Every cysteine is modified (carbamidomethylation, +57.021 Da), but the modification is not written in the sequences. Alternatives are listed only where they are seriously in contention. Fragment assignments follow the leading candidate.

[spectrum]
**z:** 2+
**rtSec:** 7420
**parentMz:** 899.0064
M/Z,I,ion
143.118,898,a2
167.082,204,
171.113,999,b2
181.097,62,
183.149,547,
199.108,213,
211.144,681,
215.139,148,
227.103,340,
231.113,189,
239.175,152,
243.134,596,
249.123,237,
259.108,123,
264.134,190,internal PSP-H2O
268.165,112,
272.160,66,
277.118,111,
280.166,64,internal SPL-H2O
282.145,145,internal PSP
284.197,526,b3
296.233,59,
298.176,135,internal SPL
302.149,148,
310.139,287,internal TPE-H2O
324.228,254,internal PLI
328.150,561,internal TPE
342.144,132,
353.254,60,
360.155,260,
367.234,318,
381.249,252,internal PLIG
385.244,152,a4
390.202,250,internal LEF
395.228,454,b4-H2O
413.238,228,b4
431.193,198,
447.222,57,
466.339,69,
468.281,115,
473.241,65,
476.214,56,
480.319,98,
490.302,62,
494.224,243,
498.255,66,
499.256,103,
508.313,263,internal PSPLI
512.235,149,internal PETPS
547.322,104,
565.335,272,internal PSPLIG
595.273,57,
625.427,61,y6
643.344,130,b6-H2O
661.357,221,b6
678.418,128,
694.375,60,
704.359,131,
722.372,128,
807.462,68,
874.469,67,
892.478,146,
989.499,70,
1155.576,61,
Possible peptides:
  AVLEFTPETPSPLIGIL - uncertain, 55%
Measured neutral mass: 1795.998 Da

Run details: Sample organism: Saccharomyces cerevisiae. The sample: medium: YPD. Cleaved with trypsin. The peptides were measured on Q Exactive HF.